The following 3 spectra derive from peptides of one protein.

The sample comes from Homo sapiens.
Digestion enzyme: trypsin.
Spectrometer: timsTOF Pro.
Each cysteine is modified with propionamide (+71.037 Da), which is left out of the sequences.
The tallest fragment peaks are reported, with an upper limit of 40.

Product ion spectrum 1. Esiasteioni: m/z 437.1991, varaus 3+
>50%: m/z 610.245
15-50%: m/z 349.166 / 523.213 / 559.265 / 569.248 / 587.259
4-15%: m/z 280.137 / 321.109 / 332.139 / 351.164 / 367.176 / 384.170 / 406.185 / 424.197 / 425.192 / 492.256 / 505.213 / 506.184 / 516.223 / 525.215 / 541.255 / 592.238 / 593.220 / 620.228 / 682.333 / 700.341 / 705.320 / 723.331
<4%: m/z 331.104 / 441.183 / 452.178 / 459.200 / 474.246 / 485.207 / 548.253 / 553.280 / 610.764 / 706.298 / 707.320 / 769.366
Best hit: AGHTGYLSCCR, very strong, 99%
Fragment annotation: 332.139 (y2-NH3), 349.166 (y2), 367.176 (b4), 406.185 (b5-H2O), 424.197 (b5), 459.200 (int(HTGY)), 506.184 (y3-NH3), 523.213 (y3), 559.265 (a6), 569.248 (b6-H2O), 587.259 (b6), 592.238 (y4-H2O), 593.220 (y4-NH3), 610.245 (y4), 682.333 (b7-H2O), 700.341 (b7), 705.320 (y5-H2O), 706.298 (y5-NH3), 723.331 (y5), 769.366 (b8-H2O)

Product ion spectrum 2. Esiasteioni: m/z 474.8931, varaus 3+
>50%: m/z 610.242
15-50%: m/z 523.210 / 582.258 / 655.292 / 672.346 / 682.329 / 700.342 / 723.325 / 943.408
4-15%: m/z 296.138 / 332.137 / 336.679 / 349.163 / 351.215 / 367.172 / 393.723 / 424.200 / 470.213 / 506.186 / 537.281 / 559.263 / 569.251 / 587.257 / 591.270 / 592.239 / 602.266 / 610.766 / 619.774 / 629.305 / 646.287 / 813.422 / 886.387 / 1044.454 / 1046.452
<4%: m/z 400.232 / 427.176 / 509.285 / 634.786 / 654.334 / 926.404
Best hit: LAGHTGYLSCCR, very strong, 99%
Fragment annotation: 332.137 (y2-NH3), 349.163 (y2), 367.172 (int(AGHT)), 506.186 (y3-NH3), 509.285 (a6), 523.210 (y3), 537.281 (b6), 582.258 (y9-H2O^2), 592.239 (y4-H2O), 610.242 (y4), 610.766 (y10-H2O^2), 619.774 (y10^2), 646.287 (y11-H2O^2), 655.292 (y11^2), 672.346 (a7), 682.329 (b7-H2O), 700.342 (b7), 723.325 (y5), 813.422 (b8), 886.387 (y6), 943.408 (y7), 1044.454 (y8)

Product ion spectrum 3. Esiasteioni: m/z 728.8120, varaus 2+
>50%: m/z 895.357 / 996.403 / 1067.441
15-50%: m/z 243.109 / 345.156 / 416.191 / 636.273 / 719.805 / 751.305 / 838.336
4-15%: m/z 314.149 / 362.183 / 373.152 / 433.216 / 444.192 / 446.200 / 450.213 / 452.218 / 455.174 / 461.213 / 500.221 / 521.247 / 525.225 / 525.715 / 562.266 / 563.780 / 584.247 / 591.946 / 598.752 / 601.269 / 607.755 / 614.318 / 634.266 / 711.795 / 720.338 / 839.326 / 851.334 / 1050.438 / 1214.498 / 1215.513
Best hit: GNAFATGSDDATCR, very strong, 99%
Fragment annotation: 243.109 (b3), 373.152 (b4-NH3), 433.216 (a5), 444.192 (b5-NH3), 450.213 (y3), 461.213 (b5), 521.247 (y4), 525.225 (y10-H2O^2), 525.715 (y10-NH3^2), 562.266 (b6), 598.752 (y11-H2O^2), 601.269 (b7-H2O), 607.755 (y11^2), 634.266 (y12-H2O^2), 636.273 (y5), 719.805 (prec-H2O^2), 751.305 (y6), 838.336 (y7), 895.357 (y8), 996.403 (y9), 1067.441 (y10), 1214.498 (y11)

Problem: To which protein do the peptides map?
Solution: Guanine nucleotide-binding protein G(I)/G(S)/G(T) subunit beta-1 (GNB1, P62873).

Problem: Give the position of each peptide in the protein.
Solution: LAGHTGYLSCCR (139-150), AGHTGYLSCCR (140-150), GNAFATGSDDATCR (238-251).

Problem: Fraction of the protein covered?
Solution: Sequence coverage is 8% (26 of 340 residues).